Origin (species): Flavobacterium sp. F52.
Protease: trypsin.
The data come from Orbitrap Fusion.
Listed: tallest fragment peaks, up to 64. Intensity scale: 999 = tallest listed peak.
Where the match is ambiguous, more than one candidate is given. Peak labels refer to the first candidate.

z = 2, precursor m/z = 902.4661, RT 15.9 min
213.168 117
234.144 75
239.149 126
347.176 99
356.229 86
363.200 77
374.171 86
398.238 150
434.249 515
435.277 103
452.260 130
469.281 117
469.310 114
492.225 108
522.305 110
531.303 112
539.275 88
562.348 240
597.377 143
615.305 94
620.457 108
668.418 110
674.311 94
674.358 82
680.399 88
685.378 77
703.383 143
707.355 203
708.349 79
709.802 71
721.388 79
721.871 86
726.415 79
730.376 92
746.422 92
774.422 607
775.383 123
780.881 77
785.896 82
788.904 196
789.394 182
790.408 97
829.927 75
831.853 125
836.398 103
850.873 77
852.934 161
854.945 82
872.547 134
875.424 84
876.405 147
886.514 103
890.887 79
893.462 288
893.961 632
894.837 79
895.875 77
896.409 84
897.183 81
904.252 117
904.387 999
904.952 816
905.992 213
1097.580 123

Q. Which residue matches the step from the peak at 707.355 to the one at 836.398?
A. The gap amounts to 129.043; the matching residue is glutamate (E) at residue mass 129.043.

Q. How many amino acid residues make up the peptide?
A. Number of residues: 15.

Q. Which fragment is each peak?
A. y2 = 234.144 | b3 = 356.229 | b4 = 469.310 | y4 = 492.225 | b5 = 597.377 | y6 = 707.355 | b12^2 = 721.388 | b6 = 726.415 | b13^2 = 785.896 | y13^2 = 788.904 | y7 = 836.398 | y14^2 = 852.934 | p-18^2 = 893.462 | p-17^2 = 893.961 | b9 = 1097.580

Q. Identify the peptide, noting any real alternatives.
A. VKQIQEELESKEESK
Probability: 99%

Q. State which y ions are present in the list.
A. y2, y4, y6, y7, y13 and y14.

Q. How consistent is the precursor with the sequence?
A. The m/z should be 902.4704 in theory, so the error is -4.7 ppm.